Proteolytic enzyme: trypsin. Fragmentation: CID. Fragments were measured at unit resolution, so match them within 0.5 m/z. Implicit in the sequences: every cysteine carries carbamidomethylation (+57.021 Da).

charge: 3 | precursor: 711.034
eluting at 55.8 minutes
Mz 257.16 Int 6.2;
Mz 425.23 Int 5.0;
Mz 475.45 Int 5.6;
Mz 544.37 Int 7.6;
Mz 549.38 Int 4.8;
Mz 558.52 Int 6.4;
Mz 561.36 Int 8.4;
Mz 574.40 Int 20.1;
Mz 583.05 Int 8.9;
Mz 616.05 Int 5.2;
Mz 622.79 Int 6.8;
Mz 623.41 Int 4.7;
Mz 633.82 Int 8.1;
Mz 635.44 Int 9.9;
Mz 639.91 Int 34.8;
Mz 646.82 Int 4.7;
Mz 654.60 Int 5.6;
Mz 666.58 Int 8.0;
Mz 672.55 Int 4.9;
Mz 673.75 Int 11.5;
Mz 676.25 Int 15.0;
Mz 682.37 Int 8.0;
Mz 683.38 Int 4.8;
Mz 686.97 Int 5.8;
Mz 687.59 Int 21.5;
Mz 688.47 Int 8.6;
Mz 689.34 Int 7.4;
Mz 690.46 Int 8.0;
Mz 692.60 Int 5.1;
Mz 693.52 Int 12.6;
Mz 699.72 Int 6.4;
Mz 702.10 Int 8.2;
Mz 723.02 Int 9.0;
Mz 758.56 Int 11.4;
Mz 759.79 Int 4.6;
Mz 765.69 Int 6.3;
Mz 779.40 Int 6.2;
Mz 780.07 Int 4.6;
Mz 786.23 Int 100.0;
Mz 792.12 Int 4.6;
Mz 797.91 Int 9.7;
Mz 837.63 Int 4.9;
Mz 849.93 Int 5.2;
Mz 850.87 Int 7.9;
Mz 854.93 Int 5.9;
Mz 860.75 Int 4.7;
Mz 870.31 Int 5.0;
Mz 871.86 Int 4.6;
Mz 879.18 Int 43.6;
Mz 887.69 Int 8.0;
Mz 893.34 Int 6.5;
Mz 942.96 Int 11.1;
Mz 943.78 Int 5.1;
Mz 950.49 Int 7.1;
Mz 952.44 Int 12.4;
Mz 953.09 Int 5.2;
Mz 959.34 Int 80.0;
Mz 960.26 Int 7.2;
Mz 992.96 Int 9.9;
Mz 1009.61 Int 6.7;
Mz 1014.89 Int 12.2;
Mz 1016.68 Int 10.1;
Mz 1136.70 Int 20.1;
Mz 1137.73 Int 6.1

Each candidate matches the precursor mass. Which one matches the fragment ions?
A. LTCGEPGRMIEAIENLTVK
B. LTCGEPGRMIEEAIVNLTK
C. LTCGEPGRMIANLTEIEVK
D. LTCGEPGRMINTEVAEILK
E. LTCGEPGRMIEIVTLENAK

B, LTCGEPGRMIEEAIVNLTK.

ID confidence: 99%
What each peak is: 786.23 [y14^2] | 959.34 [y17^2] | 879.18 [y16^2] | 639.91 [y17^3] | 687.59 [y6] | 574.40 [y5] | 673.75 [y18^3] | 758.56 [y7] | 942.96 [b17^2] | 1016.68 [y9] | 992.96 [b18^2] | 723.02 [b13^2] | 688.47 [y6 13C] | 561.36 [b5] | 887.69 [y8] | 1009.61 [y18^2] | 558.52 [b10^2] | 779.40 [b14^2] | 475.45 [y4]